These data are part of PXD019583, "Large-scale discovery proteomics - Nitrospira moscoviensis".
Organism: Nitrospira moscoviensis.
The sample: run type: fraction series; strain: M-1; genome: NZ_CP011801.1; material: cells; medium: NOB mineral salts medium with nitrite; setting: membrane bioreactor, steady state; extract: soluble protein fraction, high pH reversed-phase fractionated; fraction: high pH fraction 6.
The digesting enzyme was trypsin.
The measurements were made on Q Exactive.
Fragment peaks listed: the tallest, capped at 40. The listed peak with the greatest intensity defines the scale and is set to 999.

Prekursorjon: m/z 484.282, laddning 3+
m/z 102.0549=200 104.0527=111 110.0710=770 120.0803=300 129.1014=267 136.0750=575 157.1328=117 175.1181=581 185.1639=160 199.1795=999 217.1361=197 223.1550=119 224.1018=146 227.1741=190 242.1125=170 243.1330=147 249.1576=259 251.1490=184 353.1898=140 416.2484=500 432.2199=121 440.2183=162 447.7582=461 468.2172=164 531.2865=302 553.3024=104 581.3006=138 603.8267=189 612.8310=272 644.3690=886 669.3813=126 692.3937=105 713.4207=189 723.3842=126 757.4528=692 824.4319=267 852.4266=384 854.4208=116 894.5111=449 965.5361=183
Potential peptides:
* ILGTTAHIIVQER: confident, 99%
Modified residues: none; Theoretical neutral mass: 1449.8304 Da; Matched intensity: 57%; Observed mass: 1449.824 Da; Order not shown by the fragments: G3-A6, Q11-E12
Peak assignments: 199.18 [a2] | 644.37 [y5] | 110.07 [immonium H] | 757.45 [y6] | 175.12 [y1] | 447.76 [y7 2+] | 894.51 [y7] | 531.29 [y4] | 612.83 [y11 2+] | 102.05 [immonium E] | 227.17 [b2] | 603.83 [y11-H2O 2+] | 251.15 [internal-HI] | 669.38 [y12 2+] | 432.22 [y3] | 223.16 [internal-HI-CO]